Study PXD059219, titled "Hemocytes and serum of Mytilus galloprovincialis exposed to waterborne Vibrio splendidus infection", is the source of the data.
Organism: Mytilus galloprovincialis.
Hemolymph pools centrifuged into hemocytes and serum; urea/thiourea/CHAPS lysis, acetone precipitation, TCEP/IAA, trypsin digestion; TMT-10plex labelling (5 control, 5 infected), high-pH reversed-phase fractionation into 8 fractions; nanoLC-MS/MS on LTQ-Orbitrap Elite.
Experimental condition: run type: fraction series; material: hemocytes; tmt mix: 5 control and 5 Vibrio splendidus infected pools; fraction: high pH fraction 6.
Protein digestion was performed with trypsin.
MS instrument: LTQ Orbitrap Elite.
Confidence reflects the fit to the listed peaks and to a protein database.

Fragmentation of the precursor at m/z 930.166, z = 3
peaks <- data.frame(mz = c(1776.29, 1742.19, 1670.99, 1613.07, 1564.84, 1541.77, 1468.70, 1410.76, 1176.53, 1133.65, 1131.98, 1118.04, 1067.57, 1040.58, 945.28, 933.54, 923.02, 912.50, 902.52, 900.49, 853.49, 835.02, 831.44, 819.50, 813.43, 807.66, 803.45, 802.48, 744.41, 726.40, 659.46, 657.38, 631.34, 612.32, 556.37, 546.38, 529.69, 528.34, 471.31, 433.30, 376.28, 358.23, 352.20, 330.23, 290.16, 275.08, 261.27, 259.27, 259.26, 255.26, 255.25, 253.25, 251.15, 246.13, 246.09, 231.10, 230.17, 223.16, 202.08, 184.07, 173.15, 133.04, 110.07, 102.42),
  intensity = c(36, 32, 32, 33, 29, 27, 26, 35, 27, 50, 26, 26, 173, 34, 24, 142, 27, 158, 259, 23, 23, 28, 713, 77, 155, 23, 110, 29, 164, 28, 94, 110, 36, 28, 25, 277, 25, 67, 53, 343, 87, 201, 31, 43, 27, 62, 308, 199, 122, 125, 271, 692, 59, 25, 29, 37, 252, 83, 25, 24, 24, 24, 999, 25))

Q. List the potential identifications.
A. (tmt)-QIGESSVHITEMNSLNC(cam)IIGK(tmt)
Assignment confidence: 0.99

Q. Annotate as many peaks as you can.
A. y1 (376.28), y2 (433.30), y3 (546.38), y4 (659.46), y4 2+ (330.23), y5 (819.50), y6 (933.54), y8 (1133.65), b1 (358.23), b2 (471.31), b3 (528.34), b4 (657.38), b5 (744.41), b6 (831.44), b8 (1067.57), b11 (1410.76), y5-NH3 (802.48), b5-H2O (726.40), b6-H2O (813.43), b7-H2O (912.50), a6 (803.45), int(NS-H2O) (184.07), int(NS) (202.08), int(HI-CO) (223.16), int(TE) (231.10), int(MN) (246.09), int(HI) (251.15), int(NC(cam)) (275.08), int(HIT) (352.20), H immonium (110.07), C(cam) immonium (133.04), whole tag (230.17)

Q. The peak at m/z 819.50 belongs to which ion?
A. The peak at m/z 819.50 is y5: the last 5 residues (CIIGK), charge 1+.

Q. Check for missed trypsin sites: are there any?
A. No.

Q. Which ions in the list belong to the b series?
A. b1, b2, b3, b4, b5, b6, b8 and b11.

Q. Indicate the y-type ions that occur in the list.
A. y1, y2, y3, y4, y5, y6 and y8.